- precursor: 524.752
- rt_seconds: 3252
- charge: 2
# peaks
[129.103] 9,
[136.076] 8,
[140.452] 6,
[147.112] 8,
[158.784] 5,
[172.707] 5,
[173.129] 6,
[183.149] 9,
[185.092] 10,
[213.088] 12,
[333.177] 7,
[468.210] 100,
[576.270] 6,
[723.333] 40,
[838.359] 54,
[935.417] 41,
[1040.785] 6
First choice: LPDFNEGEK 99%
Modifications: none | Matched intensity: 89% | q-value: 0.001 | From protein: Titin (BV898_03581, A0A1W0X4I0) | Taxon: Hypsibius exemplaris | Stretches of unproven order: N5-E6, G7-E8
Peak labels:
468.21,y8++
838.36,y7
935.42,y8
723.33,y6
213.09,internal PD
185.09,internal PD-CO
183.15,a2
129.10,y1-H2O
147.11,y1
333.18,y3
576.27,y5

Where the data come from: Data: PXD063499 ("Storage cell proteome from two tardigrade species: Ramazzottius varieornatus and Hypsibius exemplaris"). Species listed for the study: Ramazzottius varieornatus and Hypsibius exemplaris. Digestion: trypsin. The mass spectrometer used was Orbitrap Exploris 480, with HCD as the fragmentation method.